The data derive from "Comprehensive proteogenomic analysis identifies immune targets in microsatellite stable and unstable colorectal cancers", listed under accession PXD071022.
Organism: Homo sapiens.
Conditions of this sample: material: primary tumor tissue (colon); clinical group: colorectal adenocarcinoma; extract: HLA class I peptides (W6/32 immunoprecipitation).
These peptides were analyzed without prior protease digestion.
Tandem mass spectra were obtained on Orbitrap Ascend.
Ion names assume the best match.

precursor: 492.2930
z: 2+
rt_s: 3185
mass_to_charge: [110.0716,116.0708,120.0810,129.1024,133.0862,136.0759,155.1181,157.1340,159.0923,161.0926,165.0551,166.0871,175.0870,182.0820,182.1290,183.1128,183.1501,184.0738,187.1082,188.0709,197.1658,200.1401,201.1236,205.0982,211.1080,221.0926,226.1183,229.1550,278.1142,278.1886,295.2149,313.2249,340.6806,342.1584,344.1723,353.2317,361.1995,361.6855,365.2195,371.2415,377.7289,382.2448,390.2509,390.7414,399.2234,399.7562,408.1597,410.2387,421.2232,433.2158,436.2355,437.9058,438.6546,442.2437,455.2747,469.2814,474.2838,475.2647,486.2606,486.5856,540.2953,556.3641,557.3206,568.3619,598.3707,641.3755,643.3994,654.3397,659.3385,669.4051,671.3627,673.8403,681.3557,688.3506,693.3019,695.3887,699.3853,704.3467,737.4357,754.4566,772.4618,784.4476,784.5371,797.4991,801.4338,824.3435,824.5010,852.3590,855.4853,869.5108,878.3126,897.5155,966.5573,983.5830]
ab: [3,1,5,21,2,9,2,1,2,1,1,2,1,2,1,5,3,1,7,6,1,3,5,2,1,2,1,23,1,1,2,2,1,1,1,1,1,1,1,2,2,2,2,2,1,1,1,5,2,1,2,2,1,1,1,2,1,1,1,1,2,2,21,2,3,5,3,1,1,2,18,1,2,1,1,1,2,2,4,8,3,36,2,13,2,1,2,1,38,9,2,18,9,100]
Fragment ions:
m/z 159.0923: imm(W)
m/z 182.1290: b2-H2O+
m/z 183.1128: b2-NH3+
m/z 200.1401: b2+
m/z 205.0982: y1+
m/z 295.2149: b3-H2O+
m/z 313.2249: b3+
m/z 344.1723: y2-NH3+
m/z 353.2317: int. PVR
m/z 361.1995: y2+
m/z 390.2509: b7++
m/z 410.2387: b4-NH3+
m/z 540.2953: y4-NH3+
m/z 557.3206: y4+
m/z 654.3397: y5-NH3+
m/z 671.3627: y5+
m/z 784.4476: y6+
m/z 855.4853: y7+
m/z 983.5830: parent+
Peptide matches:
* KALNPVRW - 99%
Mods: none; Chemical formula: C46H74N14O10; Theoretical neutral mass: 982.5712 Da; Error: +0.2 ppm; Explained intensity: 51%; Bond coverage: 6 of 7; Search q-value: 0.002; From protein: S-adenosylmethionine-dependent nucleotide dehydratase RSAD2 (RSAD2, Q8WXG1); Protein positions: 238-245; Organism: Homo sapiens; Measured neutral mass: 982.571 Da